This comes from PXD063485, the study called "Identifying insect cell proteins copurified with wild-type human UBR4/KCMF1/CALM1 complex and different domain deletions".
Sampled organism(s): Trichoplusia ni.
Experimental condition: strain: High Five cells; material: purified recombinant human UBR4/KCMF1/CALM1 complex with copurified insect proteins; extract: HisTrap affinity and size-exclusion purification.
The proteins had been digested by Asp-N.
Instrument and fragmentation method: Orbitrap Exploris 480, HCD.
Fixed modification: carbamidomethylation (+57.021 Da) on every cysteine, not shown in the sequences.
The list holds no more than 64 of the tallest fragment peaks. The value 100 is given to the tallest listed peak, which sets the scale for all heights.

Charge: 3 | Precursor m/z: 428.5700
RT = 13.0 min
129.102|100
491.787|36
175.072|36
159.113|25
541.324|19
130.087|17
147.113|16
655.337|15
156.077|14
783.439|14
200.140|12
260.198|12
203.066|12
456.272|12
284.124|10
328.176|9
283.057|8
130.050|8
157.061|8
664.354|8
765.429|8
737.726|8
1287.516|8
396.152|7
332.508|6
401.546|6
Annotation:
- 147.113: y1
- 260.198: y2
- 655.337: y5
- 328.176: y5 2+
- 783.439: y6
- 456.272: y7 2+
- 491.787: y8 2+
- 541.324: y9 2+
- 203.066: b2
- 129.102: y1-H2O
- 130.087: y1-NH3
- 765.429: y6-H2O
- 284.124: b3-H2O
- 175.072: a2
- 200.140: int(AK)
- 396.152: int(HEE)
Shortlist: {"DSVAKKHEELK": "99%"}
Mods: none
Chemical formula: C55H94N16O19
Error: +0.0 ppm
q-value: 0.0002
Protein's organism: Trichoplusia ni
Measured neutral mass: 1282.688 Da